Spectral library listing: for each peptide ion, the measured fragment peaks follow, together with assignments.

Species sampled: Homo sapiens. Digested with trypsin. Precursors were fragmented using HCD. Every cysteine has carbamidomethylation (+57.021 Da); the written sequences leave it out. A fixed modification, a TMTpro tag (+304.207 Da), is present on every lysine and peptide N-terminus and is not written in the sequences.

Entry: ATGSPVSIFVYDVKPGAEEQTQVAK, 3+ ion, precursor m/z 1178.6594
230.171 (36.94)
233.180 (18.16)
305.215 (49.32) tag ion
376.252 (49.51) b1+
388.288 (39.62)
443.752 (14.53)
451.321 (54.05) y1+
461.305 (15.36)
477.300 (23.72) b2+
500.293 (15.17)
522.357 (67.97) y2+
534.321 (21.04) b3+
593.357 (22.34) a4+
603.343 (12.41) b4-H2O+
621.353 (100.00) b4+
621.425 (35.47) y3+
749.485 (19.45) y4+
810.467 (14.90) YDVK internal
817.473 (47.07) b6+
841.366 (14.82)
850.531 (25.32) y5+
886.494 (26.51) b7-H2O+
904.506 (49.19) b7+
940.433 (13.38)
947.547 (13.84) y12++
978.591 (13.70) y6+
997.584 (14.10)
999.579 (23.55) b8-H2O+
1017.589 (37.30) b8+
1023.603 (13.56)
1037.097 (36.52) b14++
1037.598 (55.86) b14++ isotope
1056.603 (12.44)
1107.633 (14.01) y7+
1164.656 (38.04) b9+
1263.724 (25.20) b10+
1444.771 (14.50) y11-NH3+
1461.783 (90.62) y11+
1541.813 (24.27) b12+
1542.819 (26.00) b12+ isotope
Posterior probability: 0.99

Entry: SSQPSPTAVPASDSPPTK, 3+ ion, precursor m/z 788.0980
141.102 (12.72) PA-CO internal
157.097 (12.54) PS-CO internal
169.097 (15.94) PA internal
171.113 (7.90) AV internal
181.097 (24.66) PT-H2O internal
185.092 (11.61) PS internal
199.108 (9.62) PT internal
252.134 (20.45) PTA-H2O internal
256.129 (8.69) PAS internal
270.145 (11.13) PTA internal
305.216 (6.41) tag ion
325.215 (17.86) y3++
365.182 (10.97)
371.156 (12.04) PASD internal
373.741 (52.78) y4++
392.248 (7.26) b1+
396.216 (13.83)
440.177 (7.35)
451.322 (20.98) y1+
458.188 (10.75) PASDS internal
479.280 (8.64) b2+
486.260 (15.04)
521.779 (9.47)
552.369 (15.93) y2+
579.344 (9.81) a3+
589.328 (9.08) b3-H2O+
607.338 (100.00) b3+
649.422 (55.03) y3+
746.474 (80.96) y4+
763.428 (6.97) a5+
773.412 (10.18) b5-H2O+
791.423 (68.41) b5+
833.508 (17.44) y5+
989.526 (8.91) b7+
1060.561 (19.80) b8+
1061.563 (21.45) b8+ isotope
1159.629 (19.86) b9+
1160.631 (21.98) b9+ isotope
1203.654 (20.70) y9+
1204.657 (24.76) y9+ isotope
Posterior probability: 0.99

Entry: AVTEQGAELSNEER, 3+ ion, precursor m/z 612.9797
158.092 (11.93) y1-NH3+
175.119 (38.62) y1+
186.087 (14.12) QG internal
201.087 (12.82) AE internal
213.087 (9.03) TE-H2O internal
231.097 (11.77) TE internal
240.097 (20.47) EQ-H2O internal
258.108 (13.82) EQ internal
279.682 (21.04)
287.134 (6.87) y2-NH3+
297.119 (7.14)
298.103 (6.81)
304.161 (33.30) y2+
344.204 (24.32)
348.257 (8.26) a1+
376.252 (66.89) b1+
433.203 (8.69) y3+
436.744 (8.11)
445.749 (35.62)
447.326 (10.27) a2+
475.320 (99.56) b2+
532.338 (7.75)
547.245 (24.57) y4+
558.357 (57.62) b3-H2O+
576.368 (77.98) b3+
617.250 (8.26) y5-NH3+
634.277 (100.00) y5+
677.416 (15.47) a4+
687.400 (11.08) b4-H2O+
705.410 (72.85) b4+
722.437 (6.98)
747.360 (75.24) y6+
833.468 (14.37) b5+
858.392 (15.77) y7-H2O+
876.403 (59.28) y7+
890.490 (15.04) b6+
947.440 (20.87) y8+
1004.461 (67.68) y9+
1115.494 (11.83) y10-NH3+
1132.521 (8.20) y10+
Posterior probability: 0.99

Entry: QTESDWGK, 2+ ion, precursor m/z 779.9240
110.071 (9.90)
136.076 (11.10)
212.102 (14.35)
227.759 (15.73)
230.172 (49.31)
233.182 (20.10)
305.216 (33.35) tag ion
376.252 (18.81)
388.289 (9.39)
433.274 (53.72) b1+
451.321 (60.48) y1+
508.344 (54.03) y2+
534.323 (19.11) b2+
587.350 (13.64)
635.365 (10.03) a3+
663.364 (32.66) b3+
688.400 (15.34)
694.421 (81.00) y3+
750.396 (10.31) b4+
763.403 (12.66)
770.920 (9.53) p-H2O++
809.452 (16.49) y4+
847.406 (9.33) b5-H2O+
865.422 (100.00) b5+
896.477 (26.39) y5+
1023.505 (12.01) a6+
1025.529 (11.08) y6+
1051.508 (26.49) b6+
1108.535 (17.33) b7+
1126.567 (23.74) y7+
1254.622 (11.42)
1329.664 (9.43)
1379.697 (12.62)
1384.693 (10.36)
1396.716 (19.63)
1397.705 (50.09)
1398.704 (63.29)
1401.718 (38.68)
1402.715 (49.44)
1403.720 (59.61)
Posterior probability: 0.99

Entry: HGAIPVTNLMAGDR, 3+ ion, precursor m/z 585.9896
155.162 (53.75)
157.162 (19.71)
157.169 (43.46)
163.192 (12.28)
169.133 (46.74) PV-CO internal
175.119 (31.39) y1+
197.128 (15.07) PV internal
221.641 (29.53) b1++
230.171 (13.33)
236.155 (15.18)
250.152 (82.69) b2++
271.673 (26.40)
285.671 (58.75) b3++
305.216 (13.02) tag ion
328.215 (14.60)
342.213 (16.16) b4++
418.204 (17.25) y4+
442.275 (14.10) b1+
448.273 (26.95)
451.322 (25.43)
499.297 (27.28) b2+
542.339 (23.20) a3+
549.244 (29.00) y5+
550.270 (29.50)
567.311 (12.28)
570.333 (100.00) b3+
588.308 (12.25)
655.421 (18.41) a4+
662.328 (12.59) y6+
683.417 (43.86) b4+
698.351 (12.67)
724.431 (25.22)
776.370 (21.68) y7+
877.419 (65.07) y8+
976.485 (18.16) y9+
982.534 (13.79)
987.543 (20.97)
1010.552 (17.90)
1015.569 (28.86)
1073.540 (55.96) y10+
Posterior probability: 0.99

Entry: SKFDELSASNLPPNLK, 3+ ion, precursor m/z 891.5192
212.102 (7.42) PN internal
230.171 (11.05)
305.215 (8.83) tag ion
309.155 (6.90) PPN internal
388.253 (16.92) y4++
394.244 (5.92)
436.780 (60.25) y5++
451.321 (38.67) y1+
543.826 (21.09) b4++
564.404 (19.54) y2+
608.347 (16.35) b5++
664.889 (14.59) b6++
665.390 (18.08) b6++ isotope
678.447 (22.42) y3+
699.400 (7.81) b7-H2O++
708.403 (17.30) b7++
708.906 (21.90) b7++ isotope
717.433 (6.48)
734.917 (7.56) b8-H2O++
735.417 (9.54) b8-NH3++
743.923 (14.23) b8++
744.425 (17.82) b8++ isotope
775.499 (51.42) y4+
778.433 (9.89) b9-H2O++
778.936 (14.14) b9-H2O++ isotope
787.439 (17.97) b9++
787.940 (28.20) b9++ isotope
821.953 (6.71)
830.463 (6.01)
830.964 (16.15)
835.454 (12.62) b10-H2O++
835.957 (25.59)
844.461 (35.72) b10++
844.962 (60.74) b10++ isotope
872.552 (100.00) y5+
901.003 (6.02) b11++
901.504 (13.64)
1086.648 (6.14) b4+
1687.918 (6.43) b10+
1688.916 (11.63) b10+ isotope
Posterior probability: 0.99